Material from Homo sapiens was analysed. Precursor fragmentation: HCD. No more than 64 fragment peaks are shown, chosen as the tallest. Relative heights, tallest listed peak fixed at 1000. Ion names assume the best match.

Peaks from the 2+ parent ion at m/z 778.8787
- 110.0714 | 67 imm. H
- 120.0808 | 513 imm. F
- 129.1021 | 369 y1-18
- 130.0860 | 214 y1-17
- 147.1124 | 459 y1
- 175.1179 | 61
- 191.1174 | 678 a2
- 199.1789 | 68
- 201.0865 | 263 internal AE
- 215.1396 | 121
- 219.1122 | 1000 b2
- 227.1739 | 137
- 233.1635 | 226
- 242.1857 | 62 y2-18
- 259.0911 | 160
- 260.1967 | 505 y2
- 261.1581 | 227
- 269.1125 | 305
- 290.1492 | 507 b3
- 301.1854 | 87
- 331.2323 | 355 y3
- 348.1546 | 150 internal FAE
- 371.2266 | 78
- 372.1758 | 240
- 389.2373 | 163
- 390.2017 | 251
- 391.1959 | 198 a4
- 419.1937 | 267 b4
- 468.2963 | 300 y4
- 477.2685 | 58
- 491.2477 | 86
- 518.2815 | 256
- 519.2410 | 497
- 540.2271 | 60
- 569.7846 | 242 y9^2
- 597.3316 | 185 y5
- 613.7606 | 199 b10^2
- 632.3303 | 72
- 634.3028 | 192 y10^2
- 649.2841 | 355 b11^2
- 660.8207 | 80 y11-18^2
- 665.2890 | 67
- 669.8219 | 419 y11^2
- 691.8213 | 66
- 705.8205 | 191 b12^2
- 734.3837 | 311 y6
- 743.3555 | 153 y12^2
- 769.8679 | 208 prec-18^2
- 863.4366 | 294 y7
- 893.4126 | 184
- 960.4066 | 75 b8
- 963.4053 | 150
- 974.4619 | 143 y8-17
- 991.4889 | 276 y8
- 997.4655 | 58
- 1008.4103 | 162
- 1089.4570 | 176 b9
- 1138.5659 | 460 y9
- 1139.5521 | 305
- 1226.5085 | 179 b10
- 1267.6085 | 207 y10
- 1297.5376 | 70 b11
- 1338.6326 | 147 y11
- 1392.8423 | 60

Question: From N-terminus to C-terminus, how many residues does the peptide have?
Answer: It contains 13 residues.

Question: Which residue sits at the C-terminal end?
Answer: Lysine (K).

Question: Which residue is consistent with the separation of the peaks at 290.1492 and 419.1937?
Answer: A gap of 129.0445 fits glutamate (E), residue mass 129.0426.

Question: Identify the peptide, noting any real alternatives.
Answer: AFAEFQEHEHALK (very high, 99%)

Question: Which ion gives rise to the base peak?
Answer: The identity of the m/z 219.1122 peak is b2: the first 2 residues (AF), charge 1+.